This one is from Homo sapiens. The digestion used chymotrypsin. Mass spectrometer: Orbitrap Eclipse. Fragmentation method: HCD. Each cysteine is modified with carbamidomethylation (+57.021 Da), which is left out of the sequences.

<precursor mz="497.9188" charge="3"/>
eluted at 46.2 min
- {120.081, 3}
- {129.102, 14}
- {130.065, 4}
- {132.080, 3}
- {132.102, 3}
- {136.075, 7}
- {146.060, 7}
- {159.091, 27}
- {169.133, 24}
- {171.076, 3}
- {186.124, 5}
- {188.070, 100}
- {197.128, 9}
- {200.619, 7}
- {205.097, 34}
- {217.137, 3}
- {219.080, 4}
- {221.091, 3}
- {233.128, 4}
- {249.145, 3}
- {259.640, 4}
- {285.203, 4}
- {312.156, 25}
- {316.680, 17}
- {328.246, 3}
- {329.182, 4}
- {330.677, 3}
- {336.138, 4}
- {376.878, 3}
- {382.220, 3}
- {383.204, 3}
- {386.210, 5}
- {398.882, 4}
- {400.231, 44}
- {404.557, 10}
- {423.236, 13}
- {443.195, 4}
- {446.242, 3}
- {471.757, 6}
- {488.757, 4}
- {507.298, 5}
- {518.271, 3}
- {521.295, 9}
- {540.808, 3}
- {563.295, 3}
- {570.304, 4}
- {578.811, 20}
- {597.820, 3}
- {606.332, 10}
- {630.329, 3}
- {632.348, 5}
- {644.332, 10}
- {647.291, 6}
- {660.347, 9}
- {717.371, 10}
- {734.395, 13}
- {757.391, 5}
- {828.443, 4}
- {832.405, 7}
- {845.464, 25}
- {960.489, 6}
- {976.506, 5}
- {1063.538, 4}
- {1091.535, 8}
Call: RKDPYGKPVDMW (prob. 0.99)
Modified residues: none
Chemical formula: C68H102N18O18S
Mass error: +0.4 ppm
Matched intensity: 54%
Cleavages seen: 10 of 11
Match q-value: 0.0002
Taxon: Homo sapiens
Order taken from the database: R1-K2
Assignments: 205.097 is y1, 336.138 is y2, 647.291 is y5, 832.405 is y7, 285.203 is b2, 400.231 is b3, 200.619 is b3^2, 249.145 is b4^2, 660.347 is b5, 330.677 is b5^2, 717.371 is b6, 845.464 is b7, 423.236 is b7^2, 471.757 is b8^2, 521.295 is b9^2, 578.811 is b10^2, 644.332 is b11^2, 382.220 is b3-18, 383.204 is b3-17, 828.443 is b7-17, 632.348 is a5, 169.133 is internal PV-28, 186.124 is internal GK, 197.128 is internal PV, 221.091 is internal YG, 312.156 is internal PVD, 443.195 is internal PVDM, 446.242 is internal PYGK, 136.075 is immonium Y, 159.091 is immonium W